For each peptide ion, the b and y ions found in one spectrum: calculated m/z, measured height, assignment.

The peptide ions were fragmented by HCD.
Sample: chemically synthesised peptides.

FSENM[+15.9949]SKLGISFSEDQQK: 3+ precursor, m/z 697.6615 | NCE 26
- 734.332;100 [y6]
- 968.432;97 [y8]
- 881.400;59 [y7]
- 972.454;49 [y17++]
- 928.938;48 [y16++]
- 972.936;46 [b17++]
- 864.417;42 [y15++]
- 235.108;36 [b2]
- 647.299;30 [y5]
- 1010.461;26 [b9]
- 605.792;22 [b11++]
- 733.878;22 [y13++]
- 484.720;19 [y8++]
- 518.257;19 [y4]
- 807.396;17 [y14++]
- 1123.545;17 [b10]
- 1138.537;16 [y10]
- 441.204;14 [y7++]
- 505.734;14 [b9++]
- 147.113;13 [y1]
- 562.276;13 [b10++]
- 679.326;10 [b12++]
- 403.230;9 [y3]
- 625.229;9 [b5]
- 1081.516;9 [y9]
- 840.356;7 [b7]
- 953.440;7 [b8]
- 275.171;6 [y2]
- 367.669;6 [y6++]
- 477.223;6 [b8++]
- 541.262;6 [y9++]
- 690.362;6 [y12++]
- 712.261;6 [b6]
- 722.842;6 [b13++]
- 478.193;4 [b4]
- 844.877;4 [b15++]
- 1210.577;4 [b11]
- 1251.622;4 [y11]
- 364.150;3 [b3]
- 626.314;3 [y11++]
- 908.907;1 [b16++]

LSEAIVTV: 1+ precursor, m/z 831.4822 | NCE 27
- 401.203;100 [b4]
- 514.287;45 [b5]
- 613.356;17 [b6]
- 201.123;12 [b2]
- 330.166;11 [b3]
- 219.134;7 [y2]
- 714.403;7 [b7]
- 318.202;3 [y3]
- 431.286;1 [y4]

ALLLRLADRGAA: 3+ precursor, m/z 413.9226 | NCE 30
- 528.320;100 [y10++]
- 471.778;16 [y9++]
- 185.128;11 [b2]
- 374.215;6 [y4]
- 673.363;5 [y7]
- 415.236;2 [y8++]
- 489.242;2 [y5]
- 560.279;2 [y6]